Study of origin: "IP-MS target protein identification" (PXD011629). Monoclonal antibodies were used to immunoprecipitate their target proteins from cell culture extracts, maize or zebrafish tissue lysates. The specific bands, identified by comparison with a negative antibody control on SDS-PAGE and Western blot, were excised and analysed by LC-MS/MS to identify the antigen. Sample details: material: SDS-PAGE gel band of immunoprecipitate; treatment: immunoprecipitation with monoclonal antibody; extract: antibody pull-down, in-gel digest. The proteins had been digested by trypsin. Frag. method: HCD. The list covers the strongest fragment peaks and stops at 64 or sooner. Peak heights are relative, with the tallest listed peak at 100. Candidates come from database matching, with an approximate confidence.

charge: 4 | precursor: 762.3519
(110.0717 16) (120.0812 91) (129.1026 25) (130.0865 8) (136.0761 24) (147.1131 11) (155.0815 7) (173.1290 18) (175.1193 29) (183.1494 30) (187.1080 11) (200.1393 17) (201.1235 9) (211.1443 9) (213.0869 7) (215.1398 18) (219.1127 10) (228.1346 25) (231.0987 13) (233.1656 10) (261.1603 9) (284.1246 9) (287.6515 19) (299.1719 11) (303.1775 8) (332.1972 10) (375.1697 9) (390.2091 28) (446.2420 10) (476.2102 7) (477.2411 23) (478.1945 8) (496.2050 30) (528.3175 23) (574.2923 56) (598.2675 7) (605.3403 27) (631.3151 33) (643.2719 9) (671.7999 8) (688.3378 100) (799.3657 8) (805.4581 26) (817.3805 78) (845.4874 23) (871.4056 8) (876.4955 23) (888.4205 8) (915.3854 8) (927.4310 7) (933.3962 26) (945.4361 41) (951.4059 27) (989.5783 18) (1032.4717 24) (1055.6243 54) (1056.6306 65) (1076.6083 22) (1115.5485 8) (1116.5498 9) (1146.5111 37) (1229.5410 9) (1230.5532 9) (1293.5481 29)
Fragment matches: 175.1193 y1, 303.1775 y2, 390.2091 y3, 477.2411 y4, 574.2923 y5, 287.6515 y5^2, 631.3151 y6, 688.3378 y7, 817.3805 y8, 945.4361 y9, 1032.4717 y10, 1146.5111 y11, 1293.5481 y12, 951.4059 b9, 799.3657 y8-H2O, 927.4310 y9-H2O, 933.3962 b9-H2O, 231.0987 a2, 155.0815 internal-GP, 200.1393 internal-LN-CO, 219.1127 internal-FA, 228.1346 internal-LN, 233.1656 internal-LF-CO, 261.1603 internal-LF, 299.1719 internal-ALN, 332.1972 internal-LFA, 375.1697 internal-NIM(ox), 446.2420 internal-FALN, 120.0812 imm(F)
Putative peptide: EEATTFSNAMLFALNIM(ox)NSQEGGPSSQR (prob. 0.90)
Mods: oxidation on M17 | Theoretical neutral mass: 3045.3808 Da | Matched intensity: 57% | Backbone bonds with an ion: 13 of 27 | Precursor neutral mass: 3045.378 Da